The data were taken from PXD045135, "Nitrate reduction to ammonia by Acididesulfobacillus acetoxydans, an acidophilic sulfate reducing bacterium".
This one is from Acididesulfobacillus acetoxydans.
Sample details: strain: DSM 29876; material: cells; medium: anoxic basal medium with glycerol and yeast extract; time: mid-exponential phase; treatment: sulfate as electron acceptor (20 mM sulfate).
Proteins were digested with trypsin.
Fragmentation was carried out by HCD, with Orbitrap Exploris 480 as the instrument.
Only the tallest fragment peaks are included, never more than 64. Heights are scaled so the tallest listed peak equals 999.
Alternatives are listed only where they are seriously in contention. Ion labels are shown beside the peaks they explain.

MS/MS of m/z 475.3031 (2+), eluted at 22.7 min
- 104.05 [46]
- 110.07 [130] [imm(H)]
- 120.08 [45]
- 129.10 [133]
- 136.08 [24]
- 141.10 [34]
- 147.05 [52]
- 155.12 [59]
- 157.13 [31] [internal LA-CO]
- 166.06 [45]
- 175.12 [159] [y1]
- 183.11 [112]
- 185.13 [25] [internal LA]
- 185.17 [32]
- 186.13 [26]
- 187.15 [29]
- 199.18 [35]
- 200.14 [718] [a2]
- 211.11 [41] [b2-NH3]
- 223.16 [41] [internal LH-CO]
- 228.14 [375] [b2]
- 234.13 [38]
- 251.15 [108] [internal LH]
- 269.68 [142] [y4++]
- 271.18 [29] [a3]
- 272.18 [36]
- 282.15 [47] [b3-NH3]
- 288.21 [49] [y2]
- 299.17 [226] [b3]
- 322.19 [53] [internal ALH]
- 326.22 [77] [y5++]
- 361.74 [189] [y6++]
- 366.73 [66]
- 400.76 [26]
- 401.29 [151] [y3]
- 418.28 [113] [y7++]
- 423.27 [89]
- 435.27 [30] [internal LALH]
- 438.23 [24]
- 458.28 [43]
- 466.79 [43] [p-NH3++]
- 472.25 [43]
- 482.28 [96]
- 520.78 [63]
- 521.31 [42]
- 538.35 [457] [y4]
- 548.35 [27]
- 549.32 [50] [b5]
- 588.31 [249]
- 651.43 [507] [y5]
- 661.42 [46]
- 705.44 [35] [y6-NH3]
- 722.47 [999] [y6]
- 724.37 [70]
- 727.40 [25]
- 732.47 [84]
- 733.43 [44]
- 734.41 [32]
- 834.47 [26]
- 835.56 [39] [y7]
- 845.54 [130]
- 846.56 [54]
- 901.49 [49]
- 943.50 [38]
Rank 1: NLALHLLR (prob. 99%)
Modifications: none
Formula: C43H76N14O10
Theoretical neutral mass: 948.5869 Da
Mass error: +5.0 ppm
Matched intensity: 70%
Backbone bonds with an ion: 7 of 7
Protein: CRISPR-associated protein Cas5, N-terminal (DEACI_0125, A0A8S0Y4B0)
Order taken from the database: none